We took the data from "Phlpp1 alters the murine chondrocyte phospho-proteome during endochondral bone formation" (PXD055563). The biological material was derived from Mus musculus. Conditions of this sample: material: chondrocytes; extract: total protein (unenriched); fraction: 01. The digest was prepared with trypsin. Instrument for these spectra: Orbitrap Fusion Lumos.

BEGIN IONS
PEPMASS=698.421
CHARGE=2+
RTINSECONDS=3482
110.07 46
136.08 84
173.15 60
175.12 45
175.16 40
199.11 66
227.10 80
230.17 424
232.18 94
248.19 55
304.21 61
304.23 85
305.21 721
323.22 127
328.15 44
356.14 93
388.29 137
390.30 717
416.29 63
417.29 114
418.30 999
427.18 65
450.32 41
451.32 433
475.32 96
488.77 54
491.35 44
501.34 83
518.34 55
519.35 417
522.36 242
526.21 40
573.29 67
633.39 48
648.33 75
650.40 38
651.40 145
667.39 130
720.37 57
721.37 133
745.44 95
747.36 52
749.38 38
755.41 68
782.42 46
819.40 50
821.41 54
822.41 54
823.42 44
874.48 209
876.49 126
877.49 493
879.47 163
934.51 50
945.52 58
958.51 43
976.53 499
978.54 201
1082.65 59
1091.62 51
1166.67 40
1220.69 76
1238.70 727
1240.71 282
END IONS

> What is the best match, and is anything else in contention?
{"(tmtpro)-ITPEEAK(tmtpro)": "firm"}

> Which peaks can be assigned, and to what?
451.32 (y1); 522.36 (y2); 651.40 (y3); 877.49 (y5); 978.54 (y6); 418.30 (b1); 519.35 (b2); 745.44 (b4); 874.48 (b5); 945.52 (b6); 633.39 (y3-H2O); 501.34 (b2-H2O); 390.30 (a1); 491.35 (a2); 199.11 (int TP); 227.10 (int PE); 328.15 (int TPE); 356.14 (int PEE); 427.18 (int PEEA); 305.21 (whole tag)

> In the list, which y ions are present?
y1, y2, y3, y5 and y6.

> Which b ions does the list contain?
b1, b2, b4, b5 and b6.

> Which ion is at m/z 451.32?
m/z 451.32 represents y1, namely the last residue (K), charge 1+.

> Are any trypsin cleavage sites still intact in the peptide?
None were missed.